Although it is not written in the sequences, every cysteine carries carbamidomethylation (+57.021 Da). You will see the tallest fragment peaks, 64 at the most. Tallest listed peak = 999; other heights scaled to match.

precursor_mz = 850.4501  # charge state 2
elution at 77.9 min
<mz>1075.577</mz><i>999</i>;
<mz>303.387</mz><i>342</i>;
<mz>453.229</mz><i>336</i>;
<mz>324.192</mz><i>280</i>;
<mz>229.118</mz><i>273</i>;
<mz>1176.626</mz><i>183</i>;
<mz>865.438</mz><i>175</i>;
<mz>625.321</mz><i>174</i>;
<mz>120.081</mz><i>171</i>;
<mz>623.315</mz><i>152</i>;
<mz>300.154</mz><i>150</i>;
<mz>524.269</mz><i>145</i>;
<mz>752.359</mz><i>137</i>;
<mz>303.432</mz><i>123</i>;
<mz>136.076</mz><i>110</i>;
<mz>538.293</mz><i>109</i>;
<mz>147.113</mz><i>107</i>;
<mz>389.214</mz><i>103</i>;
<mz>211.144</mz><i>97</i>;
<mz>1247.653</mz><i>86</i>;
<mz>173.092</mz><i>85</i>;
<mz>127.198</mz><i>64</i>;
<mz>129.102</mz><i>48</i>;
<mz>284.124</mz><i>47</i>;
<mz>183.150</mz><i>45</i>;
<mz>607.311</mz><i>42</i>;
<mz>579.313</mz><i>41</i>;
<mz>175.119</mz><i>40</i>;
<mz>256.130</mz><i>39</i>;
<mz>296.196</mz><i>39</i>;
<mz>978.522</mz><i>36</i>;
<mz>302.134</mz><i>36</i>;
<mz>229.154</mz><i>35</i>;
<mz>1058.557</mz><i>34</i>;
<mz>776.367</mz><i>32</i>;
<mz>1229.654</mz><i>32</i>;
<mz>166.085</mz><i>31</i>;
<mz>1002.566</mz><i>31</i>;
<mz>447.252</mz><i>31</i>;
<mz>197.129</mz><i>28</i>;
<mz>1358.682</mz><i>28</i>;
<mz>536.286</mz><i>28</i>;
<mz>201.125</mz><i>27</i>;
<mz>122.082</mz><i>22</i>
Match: (-17.03)-QIVEATPLLESFGNAK
Probability: 99%
Molecular formula: C77H122N18O25; Monoisotopic mass: 1698.8829 Da; Cleavages seen: 11 of 15; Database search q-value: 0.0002; From protein: Unconventional myosin-XV (MYO15A, A0A2B4RR80); Position in protein: 216-231; Taxon: Stylophora pistillata; Residues whose order the peaks leave open: Q1-V3, G13-A15
Marked peaks: 120.081 (imm F); 129.102 (y1-H2O); 147.113 (y1); 173.092 (int(AT)); 183.150 (int(PL-CO)); 197.129 (a2); 201.125 (y2-NH3); 211.144 (int(PL)); 229.118 (int(VE)); 284.124 (int(EAT-H2O)); 296.196 (a3); 300.154 (int(VEA)); 302.134 (int(EAT)); 324.192 (b3); 389.214 (y4); 453.229 (b4); 524.269 (b5); 536.286 (y5); 538.293 (y10(2+)); 607.311 (b6-H2O); 623.315 (y6); 625.321 (b6); 752.359 (y7); 865.438 (y8); 978.522 (y9); 1058.557 (y10-NH3); 1075.577 (y10); 1176.626 (y11); 1229.654 (y12-H2O); 1247.653 (y12); 1358.682 (y13-H2O)

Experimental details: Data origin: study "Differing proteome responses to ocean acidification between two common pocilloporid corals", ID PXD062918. The biological material was derived from Stylophora pistillata. Tissue lysed in 5% SDS buffer with grinding and sonication, reduced (DTT), alkylated (IAA), ethanol-precipitated, digested with trypsin, C18 SPE desalted; label-free LC-MS/MS on Q Exactive HF (P. damicornis) and Orbitrap Fusion Lumos. Conditions of this sample: material: whole body tissue; treatment: seawater pCO2 ~480 ppm (control); time: 62 days; medium: seawater at 28 C; method: Q Exactive HF, label-free. Peptides were produced with trypsin as the protease. Ions fragmented via HCD.